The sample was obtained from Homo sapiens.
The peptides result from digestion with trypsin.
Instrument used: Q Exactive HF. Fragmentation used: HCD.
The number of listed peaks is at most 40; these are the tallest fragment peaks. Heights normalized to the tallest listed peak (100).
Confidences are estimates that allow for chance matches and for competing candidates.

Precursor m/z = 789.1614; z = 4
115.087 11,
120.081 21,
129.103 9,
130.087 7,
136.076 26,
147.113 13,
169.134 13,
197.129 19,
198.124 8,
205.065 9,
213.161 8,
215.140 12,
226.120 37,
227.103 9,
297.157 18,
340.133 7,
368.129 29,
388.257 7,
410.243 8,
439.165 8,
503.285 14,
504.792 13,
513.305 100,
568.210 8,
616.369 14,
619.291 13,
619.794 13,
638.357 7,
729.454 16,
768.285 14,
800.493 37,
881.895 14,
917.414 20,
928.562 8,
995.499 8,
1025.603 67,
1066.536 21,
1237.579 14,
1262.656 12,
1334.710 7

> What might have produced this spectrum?
M[Oxidation]GYAEEAPYDAIHVGAAAPVVPQALIDQLK
Confidence: secure, 99%

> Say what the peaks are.
y1-H2O 129.103, y1-NH3 130.087, imm Y 136.076, y1 147.113, int PV-CO 169.134, int PV 197.129, int PQ-CO 198.124, b2 205.065, int PQ 226.120, int PQA 297.157, a3 340.133, b3 368.129, y3 388.257, int PQAL 410.243, b4 439.165, y4 503.285, y9-NH3^2+ 504.792, y9^2+ 513.305, b5 568.210, y5 616.369, int PQALID 638.357, y6 729.454, b7 768.285, y7 800.493, b17^2+ 881.895, b18^2+ 917.414, y9 1025.603

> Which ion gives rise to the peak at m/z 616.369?
mz=616.369; ion=y5; description=the last 5 residues (IDQLK), charge 1+

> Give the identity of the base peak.
At m/z 513.305 the ion is y9^2+, which denotes the last 9 residues (PQALIDQLK), charge 2+.